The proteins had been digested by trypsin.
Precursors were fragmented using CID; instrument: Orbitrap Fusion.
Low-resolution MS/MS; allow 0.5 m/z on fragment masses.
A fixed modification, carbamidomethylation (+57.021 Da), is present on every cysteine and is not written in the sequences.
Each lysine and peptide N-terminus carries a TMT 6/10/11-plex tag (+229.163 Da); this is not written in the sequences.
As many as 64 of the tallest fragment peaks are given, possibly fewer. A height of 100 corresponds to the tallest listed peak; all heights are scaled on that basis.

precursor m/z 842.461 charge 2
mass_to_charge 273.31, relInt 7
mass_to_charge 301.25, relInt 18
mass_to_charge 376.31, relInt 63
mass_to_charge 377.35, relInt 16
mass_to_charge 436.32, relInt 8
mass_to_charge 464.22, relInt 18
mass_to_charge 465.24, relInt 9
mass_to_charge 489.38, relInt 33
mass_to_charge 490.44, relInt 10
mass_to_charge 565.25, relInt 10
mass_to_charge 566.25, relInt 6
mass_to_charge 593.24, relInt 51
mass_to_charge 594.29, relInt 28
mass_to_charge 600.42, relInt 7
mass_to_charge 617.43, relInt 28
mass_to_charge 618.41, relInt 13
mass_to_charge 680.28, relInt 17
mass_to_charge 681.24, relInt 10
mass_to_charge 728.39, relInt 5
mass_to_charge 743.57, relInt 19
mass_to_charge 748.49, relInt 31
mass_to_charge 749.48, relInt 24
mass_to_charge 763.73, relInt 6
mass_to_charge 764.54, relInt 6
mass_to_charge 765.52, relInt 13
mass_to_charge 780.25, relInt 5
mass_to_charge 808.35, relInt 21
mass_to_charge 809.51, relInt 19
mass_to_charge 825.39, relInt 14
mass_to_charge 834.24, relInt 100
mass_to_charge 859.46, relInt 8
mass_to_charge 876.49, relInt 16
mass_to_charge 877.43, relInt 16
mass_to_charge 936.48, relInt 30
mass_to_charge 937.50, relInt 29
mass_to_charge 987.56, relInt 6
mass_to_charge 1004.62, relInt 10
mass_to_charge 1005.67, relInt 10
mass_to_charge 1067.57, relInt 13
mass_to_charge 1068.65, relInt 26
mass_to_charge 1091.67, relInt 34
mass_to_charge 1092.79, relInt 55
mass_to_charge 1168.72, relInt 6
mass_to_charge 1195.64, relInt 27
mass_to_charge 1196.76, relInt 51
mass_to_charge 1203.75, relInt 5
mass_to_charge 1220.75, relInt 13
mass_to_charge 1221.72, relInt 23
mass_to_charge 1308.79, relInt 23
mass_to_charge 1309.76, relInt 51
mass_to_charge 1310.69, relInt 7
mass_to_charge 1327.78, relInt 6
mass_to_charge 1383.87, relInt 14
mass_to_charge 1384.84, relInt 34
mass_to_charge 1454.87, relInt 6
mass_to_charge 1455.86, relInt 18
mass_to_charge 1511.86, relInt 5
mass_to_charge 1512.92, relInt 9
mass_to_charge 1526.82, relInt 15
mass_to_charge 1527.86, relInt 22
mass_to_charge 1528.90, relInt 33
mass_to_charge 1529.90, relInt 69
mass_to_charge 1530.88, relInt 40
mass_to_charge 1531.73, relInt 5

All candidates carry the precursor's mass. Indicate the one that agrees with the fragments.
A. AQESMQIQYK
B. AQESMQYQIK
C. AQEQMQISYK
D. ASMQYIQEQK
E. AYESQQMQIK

E - AYESQQMQIK.

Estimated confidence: almost certain
What each peak is:
m/z 273.31: a1
m/z 301.25: b1
m/z 376.31: y1
m/z 377.35: y1 iso1
m/z 436.32: a2
m/z 464.22: b2
m/z 489.38: y2
m/z 490.44: y2 iso1
m/z 565.25: a3
m/z 593.24: b3
m/z 600.42: y3-NH3
m/z 617.43: y3
m/z 618.41: y3 iso1
m/z 680.28: b4
m/z 681.24: b4 iso1
m/z 748.49: y4
m/z 808.35: b5
m/z 859.46: y5-NH3
m/z 876.49: y5
m/z 936.48: b6
m/z 987.56: y6-NH3
m/z 1004.62: y6
m/z 1067.57: b7
m/z 1091.67: y7
m/z 1195.64: b8
m/z 1203.75: y8-NH3
m/z 1220.75: y8
m/z 1308.79: b9
m/z 1383.87: y9